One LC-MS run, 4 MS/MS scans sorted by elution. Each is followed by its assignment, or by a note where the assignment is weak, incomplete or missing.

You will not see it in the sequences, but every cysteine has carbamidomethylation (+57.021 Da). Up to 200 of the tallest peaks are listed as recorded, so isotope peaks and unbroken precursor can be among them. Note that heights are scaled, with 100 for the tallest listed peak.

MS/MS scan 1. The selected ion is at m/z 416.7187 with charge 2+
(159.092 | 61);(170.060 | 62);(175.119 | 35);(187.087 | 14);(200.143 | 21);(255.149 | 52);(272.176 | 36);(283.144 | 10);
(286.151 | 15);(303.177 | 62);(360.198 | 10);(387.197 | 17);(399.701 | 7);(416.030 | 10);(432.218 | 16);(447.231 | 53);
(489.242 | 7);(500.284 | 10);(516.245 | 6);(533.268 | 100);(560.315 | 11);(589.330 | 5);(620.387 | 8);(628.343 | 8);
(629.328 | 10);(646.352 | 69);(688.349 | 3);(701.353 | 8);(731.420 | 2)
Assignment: WISPSSR
Confidence: very likely
PTMs: none
Error: -1.3 ppm
Matched intensity: 47%
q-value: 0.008
Precursor neutral mass: 831.423 Da
Explained peaks: 533.268: y5, 646.352: y6, 159.092: imm. W, 272.176: a2, 175.119: y1, 387.197: b3, 629.328: y6-17, 628.343: y6-18, 516.245: y5-17

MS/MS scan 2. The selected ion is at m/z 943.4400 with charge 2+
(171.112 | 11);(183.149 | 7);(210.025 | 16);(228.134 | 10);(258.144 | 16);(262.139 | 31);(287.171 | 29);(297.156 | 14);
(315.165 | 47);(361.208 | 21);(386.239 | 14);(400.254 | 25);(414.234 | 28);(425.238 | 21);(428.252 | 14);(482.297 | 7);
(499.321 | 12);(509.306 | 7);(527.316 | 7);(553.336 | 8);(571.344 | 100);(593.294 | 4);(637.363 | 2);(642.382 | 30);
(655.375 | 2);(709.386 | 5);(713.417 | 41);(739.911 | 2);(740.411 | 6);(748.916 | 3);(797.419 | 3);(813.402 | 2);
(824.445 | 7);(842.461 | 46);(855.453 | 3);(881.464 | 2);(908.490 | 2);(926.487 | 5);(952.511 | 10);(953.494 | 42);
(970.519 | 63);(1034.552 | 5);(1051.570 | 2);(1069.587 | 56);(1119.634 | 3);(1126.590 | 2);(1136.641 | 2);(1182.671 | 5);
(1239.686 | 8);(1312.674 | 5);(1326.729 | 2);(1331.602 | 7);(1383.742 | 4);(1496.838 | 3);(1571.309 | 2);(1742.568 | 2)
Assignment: no reliable match
Precursor neutral mass: 1884.865 Da

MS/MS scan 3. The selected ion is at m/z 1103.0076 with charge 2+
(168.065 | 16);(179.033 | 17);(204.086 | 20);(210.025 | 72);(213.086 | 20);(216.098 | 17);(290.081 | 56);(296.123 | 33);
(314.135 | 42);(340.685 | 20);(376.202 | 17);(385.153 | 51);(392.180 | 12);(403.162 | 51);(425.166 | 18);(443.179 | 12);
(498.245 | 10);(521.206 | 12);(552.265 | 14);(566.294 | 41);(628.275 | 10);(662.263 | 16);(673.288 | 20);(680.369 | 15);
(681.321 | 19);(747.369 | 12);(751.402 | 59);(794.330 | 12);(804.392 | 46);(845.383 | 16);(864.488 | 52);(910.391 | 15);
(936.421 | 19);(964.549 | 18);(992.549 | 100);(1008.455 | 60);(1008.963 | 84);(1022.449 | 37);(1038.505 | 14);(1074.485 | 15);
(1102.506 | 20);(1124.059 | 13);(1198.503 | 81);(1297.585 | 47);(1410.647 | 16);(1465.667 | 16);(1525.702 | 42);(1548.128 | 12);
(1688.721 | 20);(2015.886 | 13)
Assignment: not identified
Precursor neutral mass: 2204.001 Da

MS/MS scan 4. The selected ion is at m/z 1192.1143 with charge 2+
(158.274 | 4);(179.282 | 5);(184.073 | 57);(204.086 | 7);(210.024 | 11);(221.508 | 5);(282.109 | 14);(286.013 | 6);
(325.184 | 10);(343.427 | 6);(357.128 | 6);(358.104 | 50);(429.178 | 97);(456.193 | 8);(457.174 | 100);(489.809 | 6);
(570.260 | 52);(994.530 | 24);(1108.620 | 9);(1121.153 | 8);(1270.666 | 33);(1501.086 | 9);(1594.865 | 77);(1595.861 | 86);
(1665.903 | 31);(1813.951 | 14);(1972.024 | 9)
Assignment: unknown
Precursor neutral mass: 2382.214 Da

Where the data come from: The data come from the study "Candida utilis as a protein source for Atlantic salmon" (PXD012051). Species: Salmo salar. Plasma diluted to 40 µg protein, in-solution trypsin digestion, ZipTip C18 cleanup; nanoLC on 50 cm Acclaim PepMap C18 coupled to Q Exactive, DDA top-10 HCD, label-free MS1 quantification with MaxQuant. The sample: material: blood plasma. Peptides were produced with trypsin as the protease. Acquired on Q Exactive.